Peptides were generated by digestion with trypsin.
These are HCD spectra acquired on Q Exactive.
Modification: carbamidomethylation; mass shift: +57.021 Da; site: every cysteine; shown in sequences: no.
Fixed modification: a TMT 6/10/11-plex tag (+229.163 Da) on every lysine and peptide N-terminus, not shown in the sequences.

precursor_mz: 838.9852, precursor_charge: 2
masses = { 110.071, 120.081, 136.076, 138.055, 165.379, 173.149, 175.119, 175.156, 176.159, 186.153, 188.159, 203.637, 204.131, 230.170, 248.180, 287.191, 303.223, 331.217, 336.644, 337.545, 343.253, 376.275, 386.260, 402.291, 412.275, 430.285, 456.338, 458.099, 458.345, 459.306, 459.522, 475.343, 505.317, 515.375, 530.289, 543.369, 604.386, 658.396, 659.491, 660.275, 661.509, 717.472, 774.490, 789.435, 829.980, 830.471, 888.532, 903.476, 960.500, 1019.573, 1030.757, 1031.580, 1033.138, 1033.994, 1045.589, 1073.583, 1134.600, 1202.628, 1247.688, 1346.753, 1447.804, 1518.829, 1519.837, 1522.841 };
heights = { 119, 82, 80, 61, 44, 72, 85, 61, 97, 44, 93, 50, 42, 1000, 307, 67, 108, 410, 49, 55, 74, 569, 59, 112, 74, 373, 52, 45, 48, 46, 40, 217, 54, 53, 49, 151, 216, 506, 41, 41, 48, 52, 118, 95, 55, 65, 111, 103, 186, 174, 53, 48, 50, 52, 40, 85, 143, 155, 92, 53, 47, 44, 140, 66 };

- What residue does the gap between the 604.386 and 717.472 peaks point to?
  The difference is 113.086, which corresponds to leucine or isoleucine (L/I), residue mass 113.084.

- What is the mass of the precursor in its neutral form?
  Subtract 1.00728 from the m/z and multiply the result by 2: 1675.956 Da.

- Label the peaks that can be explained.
  y1 +K (376.275); y2 +V (475.343); y3 +E (604.386); y4 +I (717.472); y5 +G (774.490); y6 +N (888.532); y7 +M (1019.573); y8 +D (1134.600); y9 +I (1247.688); y10 +V (1346.753); b1 +T (331.217); b2 +V (430.285); b3 +I (543.369); b4 +D (658.396); b5 +M (789.435); b6 +N (903.476); b7 +G (960.500); b8 +I (1073.583); b9 +E (1202.628); b2-H2O (412.275); a1 (303.223); a2 (402.291); a3 (515.375); a8 (1045.589); precursor-H2O^2 (829.980); precursor-NH3^2 (830.471); tag ion (230.170)

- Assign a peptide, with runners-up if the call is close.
  * TVIDMNGIEVK | very high, 99%